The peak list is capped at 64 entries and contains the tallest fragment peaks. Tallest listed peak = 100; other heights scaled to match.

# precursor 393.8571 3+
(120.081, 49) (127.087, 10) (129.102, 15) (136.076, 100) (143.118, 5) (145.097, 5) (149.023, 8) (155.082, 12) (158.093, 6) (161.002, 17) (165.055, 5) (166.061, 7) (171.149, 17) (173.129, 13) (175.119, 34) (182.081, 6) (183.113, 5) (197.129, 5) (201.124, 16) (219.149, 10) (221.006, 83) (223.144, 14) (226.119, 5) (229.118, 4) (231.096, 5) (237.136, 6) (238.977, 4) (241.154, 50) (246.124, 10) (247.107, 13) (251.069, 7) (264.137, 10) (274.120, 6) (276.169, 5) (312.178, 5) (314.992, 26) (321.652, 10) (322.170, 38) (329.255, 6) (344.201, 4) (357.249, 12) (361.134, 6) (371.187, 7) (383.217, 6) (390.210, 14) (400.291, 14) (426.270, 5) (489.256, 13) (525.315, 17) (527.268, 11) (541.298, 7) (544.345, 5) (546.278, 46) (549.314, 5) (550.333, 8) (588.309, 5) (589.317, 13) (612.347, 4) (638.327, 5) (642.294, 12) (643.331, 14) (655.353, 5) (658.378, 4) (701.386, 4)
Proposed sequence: QYFVDHNTR [99%]
Mods: none
Molecular formula: C52H74N16O16
Precursor mass error: +2.2 ppm
Precursor neutral mass: 1178.549 Da
Order not fixed by the main ion series: Q1-F3
Marked peaks: 120.081 -> immonium F; 136.076 -> immonium Y; 158.093 -> y1-NH3; 175.119 -> y1; 264.137 -> y4++; 274.120 -> b2-H2O; 276.169 -> y2; 321.652 -> y5++; 371.187 -> y6++; 390.210 -> y3; 527.268 -> y4; 642.294 -> y5

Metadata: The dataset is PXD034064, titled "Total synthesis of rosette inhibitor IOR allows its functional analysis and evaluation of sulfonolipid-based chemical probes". Protease: trypsin.